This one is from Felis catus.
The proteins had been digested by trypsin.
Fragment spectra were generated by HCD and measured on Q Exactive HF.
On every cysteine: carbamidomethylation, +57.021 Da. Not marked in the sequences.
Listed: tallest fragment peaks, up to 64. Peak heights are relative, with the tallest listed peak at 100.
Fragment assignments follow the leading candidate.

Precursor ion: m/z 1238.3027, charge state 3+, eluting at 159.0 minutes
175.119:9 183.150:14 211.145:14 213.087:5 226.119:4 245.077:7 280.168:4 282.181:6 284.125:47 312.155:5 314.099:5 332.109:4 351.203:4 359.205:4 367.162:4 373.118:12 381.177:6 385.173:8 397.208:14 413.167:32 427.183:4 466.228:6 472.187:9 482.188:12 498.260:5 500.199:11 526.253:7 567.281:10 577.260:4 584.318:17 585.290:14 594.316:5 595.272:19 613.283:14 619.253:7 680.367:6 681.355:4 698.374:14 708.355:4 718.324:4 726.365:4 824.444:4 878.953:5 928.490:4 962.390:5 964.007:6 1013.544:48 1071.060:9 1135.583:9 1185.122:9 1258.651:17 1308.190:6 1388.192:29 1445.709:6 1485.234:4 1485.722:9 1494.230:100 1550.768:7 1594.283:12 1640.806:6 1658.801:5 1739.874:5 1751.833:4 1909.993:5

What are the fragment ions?
175.119 y1 +R, 359.205 y3 +PS, 584.318 y6 +PGA, 878.953 y16^2, 928.490 y17^2 +V, 964.007 y18^2 +A, 1013.544 y19^2 +V, 1071.060 y20^2 +D, 1135.583 y21^2 +E, 1185.122 y22^2 +V, 1258.651 y23^2 +F, 1308.190 y24^2 +V, 1388.192 y25^2 +C, 1445.709 y26^2 +D, 1494.230 y27^2 +P, 1550.768 y28^2 +L, 1594.283 y29^2 +S, 1658.801 y30^2 +E, 1751.833 y32^2 +AD, 211.145 b2 +LP, 282.181 b3 +A, 397.208 b4 +D, 526.253 b5 +E, 613.283 b6 +S, 726.365 b7 +L, 567.281 y6-17, 824.444 y8-17, 1640.806 y15-17, 1739.874 y16-17, 1909.993 y18-17, 1485.234 y27-18^2, 1485.722 y27-17^2, 595.272 b6-18, 708.355 b7-18, 183.150 a2, 498.260 a5, 585.290 a6, 698.374 a7, 213.087 internal PD, 226.119 internal PGA, 245.077 internal DE, 284.125 internal PAD, 314.099 internal DES-18, 332.109 internal DES, 373.118 internal PDC, 413.167 internal PADE, 472.187 internal PDCV, 500.199 internal PADES, 619.253 internal PDCVF, 718.324 internal PDCVFV

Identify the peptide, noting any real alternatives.
LPADESLPDCVFVEDVAVVCEETALITRPGAPSR (90%)

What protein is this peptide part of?
Dimethylargininase (DDAH1, A0ABI7YPM5), residues 65 to 98.